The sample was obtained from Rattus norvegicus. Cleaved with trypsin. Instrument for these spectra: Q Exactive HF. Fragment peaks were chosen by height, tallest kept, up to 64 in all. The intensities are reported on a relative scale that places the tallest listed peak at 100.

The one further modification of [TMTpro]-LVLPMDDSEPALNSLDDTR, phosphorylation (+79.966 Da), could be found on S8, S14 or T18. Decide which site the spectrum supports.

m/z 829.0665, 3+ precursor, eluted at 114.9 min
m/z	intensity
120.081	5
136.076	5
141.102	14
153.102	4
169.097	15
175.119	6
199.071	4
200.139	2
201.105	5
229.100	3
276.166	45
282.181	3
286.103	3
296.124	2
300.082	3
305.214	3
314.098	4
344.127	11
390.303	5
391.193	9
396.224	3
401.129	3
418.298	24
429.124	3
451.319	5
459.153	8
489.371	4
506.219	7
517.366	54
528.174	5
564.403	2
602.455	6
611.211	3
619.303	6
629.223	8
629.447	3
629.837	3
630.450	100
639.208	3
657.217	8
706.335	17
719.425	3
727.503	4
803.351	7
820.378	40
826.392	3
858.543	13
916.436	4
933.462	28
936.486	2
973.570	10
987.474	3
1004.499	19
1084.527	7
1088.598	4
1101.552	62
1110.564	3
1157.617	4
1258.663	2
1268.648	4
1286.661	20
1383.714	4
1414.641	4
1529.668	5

The modification resides on S8; written in full, [TMTpro]-LVLPMDDS[Phospho]EPALNSLDDTR. y_7 at 820.378, y_8 at 933.462 and y_10 at 1101.552 can be matched with the modification on S8, but not with it on S14. With the modification on S8 there is a fit to y_2 at 276.166, y_7 at 820.378 and y_10 at 1101.552; with it on T18 there is not.

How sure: firm
Identified fragments:
y_1: 175.119
y_2: 276.166
y_3: 391.193
y_4: 506.219
y_5: 619.303
y_6: 706.335
y_7: 820.378
y_8: 933.462
y_9: 1004.499
y_10: 1101.552
b_1: 418.298
b_2: 517.366
b_3: 630.450
b_4: 727.503
b_5: 858.543
b_6: 973.570
b_7: 1088.598
y_7-NH3: 803.351
y_8-NH3: 916.436
y_9-NH3: 987.474
y_10-NH3: 1084.527
y_13-H3PO4: 1414.641
y_14-H3PO4: 1529.668
b_8-H3PO4: 1157.617
b_9-H3PO4: 1286.661
b_10-H3PO4: 1383.714
a_1: 390.303
a_2: 489.371
a_3: 602.455
internal PA-CO: 141.102
internal PA: 169.097
internal PM-CO: 201.105
internal PM: 229.100
internal PAL: 282.181
internal PMD: 344.127
internal PALN: 396.224
internal PMDD: 459.153
intact tag: 305.214